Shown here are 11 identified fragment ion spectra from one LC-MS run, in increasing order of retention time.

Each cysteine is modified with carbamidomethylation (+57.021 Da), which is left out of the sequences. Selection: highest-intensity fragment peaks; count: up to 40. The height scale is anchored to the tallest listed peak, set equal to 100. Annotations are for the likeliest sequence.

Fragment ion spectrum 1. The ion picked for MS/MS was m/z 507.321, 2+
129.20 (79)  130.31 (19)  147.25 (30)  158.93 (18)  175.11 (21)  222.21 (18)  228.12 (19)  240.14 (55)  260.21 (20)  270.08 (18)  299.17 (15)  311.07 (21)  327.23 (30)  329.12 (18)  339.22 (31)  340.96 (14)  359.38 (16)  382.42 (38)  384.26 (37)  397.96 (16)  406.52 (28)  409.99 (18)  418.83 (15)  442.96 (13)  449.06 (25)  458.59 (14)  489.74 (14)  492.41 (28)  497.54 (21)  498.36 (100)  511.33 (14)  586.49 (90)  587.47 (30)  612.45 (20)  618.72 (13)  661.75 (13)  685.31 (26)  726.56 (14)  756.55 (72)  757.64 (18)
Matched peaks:
147.25 y1
260.21 y2
359.38 y3
458.59 y4
586.49 y6
685.31 y7
756.55 y8
442.96 y9++
329.12 b3
129.20 y1-H2O
240.14 b2-H2O
311.07 b3-H2O
498.36 precursor-H2O++
587.47 y6 M+1
757.64 y8 M+1
Call: EKAVGAVVLK
Reliability: 0.99
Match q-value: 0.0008

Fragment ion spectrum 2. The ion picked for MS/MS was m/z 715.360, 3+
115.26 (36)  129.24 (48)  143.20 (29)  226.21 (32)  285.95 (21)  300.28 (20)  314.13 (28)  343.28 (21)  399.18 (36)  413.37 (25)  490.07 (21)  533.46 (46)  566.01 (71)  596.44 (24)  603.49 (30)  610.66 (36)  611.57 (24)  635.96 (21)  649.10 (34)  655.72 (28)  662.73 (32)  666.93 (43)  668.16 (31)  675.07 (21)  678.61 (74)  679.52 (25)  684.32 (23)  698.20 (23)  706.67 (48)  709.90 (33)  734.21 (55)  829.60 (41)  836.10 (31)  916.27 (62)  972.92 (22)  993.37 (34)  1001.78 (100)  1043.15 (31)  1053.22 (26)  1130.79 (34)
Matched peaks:
603.49 y6
829.60 y8
1130.79 y11
566.01 y11++
678.61 y13++
836.10 y15++
916.27 y16++
972.92 y17++
649.10 y17+++
1001.78 y18++
143.20 b2
314.13 b4
666.93 b19+++
129.24 y1-H2O
698.20 b13-H2O++
115.26 a2
Call: AAGNCWEPKPGFPEKIAGSK
Reliability: 0.90
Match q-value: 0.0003

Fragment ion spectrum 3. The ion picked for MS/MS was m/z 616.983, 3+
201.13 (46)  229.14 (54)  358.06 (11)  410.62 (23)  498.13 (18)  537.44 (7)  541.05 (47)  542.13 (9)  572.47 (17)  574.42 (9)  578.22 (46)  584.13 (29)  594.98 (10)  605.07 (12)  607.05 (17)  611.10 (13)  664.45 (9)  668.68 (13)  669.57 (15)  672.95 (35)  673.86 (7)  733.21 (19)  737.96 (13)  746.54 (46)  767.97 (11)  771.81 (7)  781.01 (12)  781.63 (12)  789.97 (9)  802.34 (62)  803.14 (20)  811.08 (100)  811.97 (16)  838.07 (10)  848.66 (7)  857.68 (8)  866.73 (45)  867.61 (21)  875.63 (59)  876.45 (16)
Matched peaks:
410.62 y10+++
672.95 y11++
746.54 y12++
498.13 y12+++
811.08 y13++
875.63 y14++
584.13 y14+++
229.14 b2
358.06 b3
733.21 b12++
781.63 b13++
838.07 b14++
201.13 a2
541.05 y4 or y13+++
611.10 precursor-H2O+++
Call: VEEFDFEAANRRPLR
Reliability: 0.99
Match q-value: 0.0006

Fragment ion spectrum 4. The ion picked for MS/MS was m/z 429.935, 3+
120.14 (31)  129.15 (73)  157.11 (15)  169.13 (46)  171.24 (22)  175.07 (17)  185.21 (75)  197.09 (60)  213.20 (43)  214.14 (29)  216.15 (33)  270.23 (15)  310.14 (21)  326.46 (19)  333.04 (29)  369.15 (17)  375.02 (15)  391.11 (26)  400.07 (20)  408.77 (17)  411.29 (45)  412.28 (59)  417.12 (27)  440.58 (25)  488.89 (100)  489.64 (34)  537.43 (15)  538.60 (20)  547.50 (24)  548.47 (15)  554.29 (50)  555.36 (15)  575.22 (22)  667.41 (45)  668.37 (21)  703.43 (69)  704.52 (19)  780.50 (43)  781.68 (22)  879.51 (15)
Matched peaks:
175.07 y1
417.12 y3
554.29 y4
667.41 y5
780.50 y6
391.11 y6++
879.51 y7
440.58 y7++
488.89 y8++
326.46 y8+++
538.60 y9++
213.20 b2
157.11 y1-H2O
185.21 a2
555.36 y4 M+1
668.37 y5 M+1
781.68 y6 M+1
Call: IVVPVLLHNQR
Reliability: 0.99
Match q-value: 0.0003

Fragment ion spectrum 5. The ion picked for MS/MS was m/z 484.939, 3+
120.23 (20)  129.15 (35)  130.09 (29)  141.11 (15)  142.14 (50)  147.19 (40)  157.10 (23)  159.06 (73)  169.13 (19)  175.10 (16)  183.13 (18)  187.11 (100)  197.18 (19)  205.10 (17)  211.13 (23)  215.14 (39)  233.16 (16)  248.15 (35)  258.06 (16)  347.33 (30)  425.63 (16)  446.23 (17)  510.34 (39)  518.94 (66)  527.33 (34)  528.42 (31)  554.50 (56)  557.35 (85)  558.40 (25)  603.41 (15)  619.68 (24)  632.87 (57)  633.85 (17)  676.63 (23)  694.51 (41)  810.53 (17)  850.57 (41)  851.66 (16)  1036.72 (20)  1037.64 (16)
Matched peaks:
147.19 y1
248.15 y2
347.33 y3
557.35 y5
694.51 y6
850.57 y8
425.63 y8++
1036.72 y9
518.94 y9++
554.50 y10++
619.68 y11++
215.14 b2
129.15 y1-H2O
197.18 b2-H2O
187.11 a2
603.41 b5 or b11++
159.06 imm(W)
558.40 y5 M+1
851.66 y8 M+1
1037.64 y9 M+1
Call: LTMAWGVHPIVTK
Reliability: 0.99
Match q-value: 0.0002

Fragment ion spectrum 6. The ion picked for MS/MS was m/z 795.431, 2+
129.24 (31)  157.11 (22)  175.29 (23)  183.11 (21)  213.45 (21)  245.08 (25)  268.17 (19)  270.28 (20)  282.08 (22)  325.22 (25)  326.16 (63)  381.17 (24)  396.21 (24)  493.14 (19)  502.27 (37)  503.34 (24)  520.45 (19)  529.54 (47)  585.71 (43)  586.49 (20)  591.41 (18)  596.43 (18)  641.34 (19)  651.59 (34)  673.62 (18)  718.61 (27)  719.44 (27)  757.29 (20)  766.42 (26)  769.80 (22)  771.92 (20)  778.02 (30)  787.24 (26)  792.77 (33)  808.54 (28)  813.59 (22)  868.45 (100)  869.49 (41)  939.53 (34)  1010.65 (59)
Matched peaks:
175.29 y1
585.71 y6
868.45 y8
939.53 y9
1010.65 y10
396.21 b5
651.59 b8
157.11 a2 or y1-H2O
869.49 y8 M+1
Call: LAGGPALAAPWPNGAAR
Reliability: 0.90
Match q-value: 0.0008

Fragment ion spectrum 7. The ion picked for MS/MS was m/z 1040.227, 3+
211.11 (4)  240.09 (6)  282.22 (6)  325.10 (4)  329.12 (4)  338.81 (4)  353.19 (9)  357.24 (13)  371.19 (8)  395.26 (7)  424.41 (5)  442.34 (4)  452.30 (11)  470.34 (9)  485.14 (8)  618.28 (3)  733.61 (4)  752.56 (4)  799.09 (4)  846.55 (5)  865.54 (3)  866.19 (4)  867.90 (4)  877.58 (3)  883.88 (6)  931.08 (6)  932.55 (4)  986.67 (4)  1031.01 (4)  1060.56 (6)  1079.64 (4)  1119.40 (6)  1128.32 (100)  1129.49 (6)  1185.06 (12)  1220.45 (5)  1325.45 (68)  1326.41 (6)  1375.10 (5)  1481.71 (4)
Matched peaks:
1060.56 y11
1031.01 y21++
1079.64 y22++
1128.32 y23++
752.56 y23+++
1185.06 y24++
1220.45 y25++
1325.45 y27++
1375.10 y28++
371.19 b4
470.34 b5
485.14 y5-H2O
353.19 b4-H2O
452.30 b5-H2O
733.61 b8-H2O
846.55 b9-H2O
442.34 a5
Call: IGTVVPLALPPPRPAAPQAPDTDAAQAAEAGR
Reliability: 0.90
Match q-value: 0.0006

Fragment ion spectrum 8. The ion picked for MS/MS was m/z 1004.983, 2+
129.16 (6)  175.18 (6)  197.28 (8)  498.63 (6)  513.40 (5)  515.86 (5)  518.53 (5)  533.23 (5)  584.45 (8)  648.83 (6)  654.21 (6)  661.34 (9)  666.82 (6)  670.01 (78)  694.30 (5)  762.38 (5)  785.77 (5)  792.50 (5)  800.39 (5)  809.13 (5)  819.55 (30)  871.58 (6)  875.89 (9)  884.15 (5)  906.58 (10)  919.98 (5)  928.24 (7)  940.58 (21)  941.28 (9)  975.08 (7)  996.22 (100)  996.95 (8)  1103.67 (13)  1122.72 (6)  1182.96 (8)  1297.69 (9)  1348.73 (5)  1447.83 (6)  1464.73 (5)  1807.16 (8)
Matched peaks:
175.18 y1
533.23 y4
661.34 y6
792.50 y7
906.58 y8
518.53 y9++
1182.96 y10
670.01 y11++
819.55 y14++
884.15 y15++
940.58 y16++
1103.67 b9
1348.73 b11
996.22 precursor-H2O++
996.95 precursor-NH3++
Call: EIELADRFENMGAQMVR
Reliability: 0.99
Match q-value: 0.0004

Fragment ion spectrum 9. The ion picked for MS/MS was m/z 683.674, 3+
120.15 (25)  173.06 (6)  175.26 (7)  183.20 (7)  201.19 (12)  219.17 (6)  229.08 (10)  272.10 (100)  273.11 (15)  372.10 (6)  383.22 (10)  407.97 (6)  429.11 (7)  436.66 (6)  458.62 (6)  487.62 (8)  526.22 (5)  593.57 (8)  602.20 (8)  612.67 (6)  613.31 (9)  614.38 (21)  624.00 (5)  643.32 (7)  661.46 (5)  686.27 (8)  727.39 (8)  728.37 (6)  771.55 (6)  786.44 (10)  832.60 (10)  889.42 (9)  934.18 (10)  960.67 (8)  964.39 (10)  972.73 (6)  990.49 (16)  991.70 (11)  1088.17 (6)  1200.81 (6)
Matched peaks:
175.26 y1
272.10 y2
614.38 y5
990.49 y9
229.08 b2
889.42 b9
383.22 b4-H2O
727.39 b7-H2O
201.19 a2
832.60 y7 or b8
960.67 y19++ or b10
120.15 imm(F)
Call: EVATCAISGAVGTFANIDPR
Reliability: 0.90
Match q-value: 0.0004

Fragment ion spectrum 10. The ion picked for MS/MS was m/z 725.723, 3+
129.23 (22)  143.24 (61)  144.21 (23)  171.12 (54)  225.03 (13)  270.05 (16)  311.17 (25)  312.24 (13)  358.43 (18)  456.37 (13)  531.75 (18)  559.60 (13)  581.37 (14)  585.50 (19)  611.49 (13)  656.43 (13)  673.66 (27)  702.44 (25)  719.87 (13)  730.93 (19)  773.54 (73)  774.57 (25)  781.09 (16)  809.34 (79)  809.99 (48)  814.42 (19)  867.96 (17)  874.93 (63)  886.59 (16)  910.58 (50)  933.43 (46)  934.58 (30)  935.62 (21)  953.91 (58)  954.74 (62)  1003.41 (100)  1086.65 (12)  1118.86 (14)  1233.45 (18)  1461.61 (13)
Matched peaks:
933.43 y8
559.60 y10++
673.66 y12++
730.93 y13++
809.34 y15++
874.93 y16++
953.91 y18++
1003.41 y19++
702.44 y20+++
171.12 b2
270.05 b3
358.43 b8++
656.43 b14-H2O++
143.24 a2
719.87 precursor-H2O+++
934.58 y8 M+1
Call: AVVSAMGVDLDAISKGELLMR
Reliability: 0.90
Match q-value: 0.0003

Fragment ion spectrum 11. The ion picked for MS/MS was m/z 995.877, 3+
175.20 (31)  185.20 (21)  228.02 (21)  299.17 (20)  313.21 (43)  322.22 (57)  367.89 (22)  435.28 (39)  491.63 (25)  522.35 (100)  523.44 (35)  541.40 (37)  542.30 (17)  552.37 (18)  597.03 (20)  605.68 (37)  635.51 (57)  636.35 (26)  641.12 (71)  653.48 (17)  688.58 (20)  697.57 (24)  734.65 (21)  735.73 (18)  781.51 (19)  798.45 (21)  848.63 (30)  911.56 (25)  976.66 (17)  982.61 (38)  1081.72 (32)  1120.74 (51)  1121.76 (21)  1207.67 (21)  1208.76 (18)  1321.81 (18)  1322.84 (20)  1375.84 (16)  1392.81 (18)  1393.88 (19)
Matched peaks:
175.20 y1
322.22 y2
435.28 y3
522.35 y4
635.51 y5
734.65 y6
367.89 y6++
848.63 y7
976.66 y8
1120.74 y10
1207.67 y11
1321.81 y12
1392.81 y13
185.20 b2
313.21 b3
798.45 b7
911.56 b8
982.61 b9
1081.72 b10
541.40 b10++
641.12 b12++
1393.88 b13
653.48 b6-NH3
781.51 b7-NH3
1375.84 b13-H2O or y13-NH3
523.44 y4 M+1
636.35 y5 M+1
1121.76 y10 M+1
1208.76 y11 M+1
Call: ALQTQQQLAVQALSIANSGSQNVLSLFR
Reliability: 0.99
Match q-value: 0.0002

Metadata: Origin (species): Methylorubrum extorquens PA1. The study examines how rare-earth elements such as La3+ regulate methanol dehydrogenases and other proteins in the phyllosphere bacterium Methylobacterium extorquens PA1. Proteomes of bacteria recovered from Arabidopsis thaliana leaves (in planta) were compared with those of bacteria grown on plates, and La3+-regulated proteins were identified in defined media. Recorded for this sample: strain: PA1; material: bacterial cells. The protease used was trypsin. Fragmentation was carried out by HCD, with Orbitrap Fusion as the instrument. MS2 resolution: low (0.5 m/z tolerance).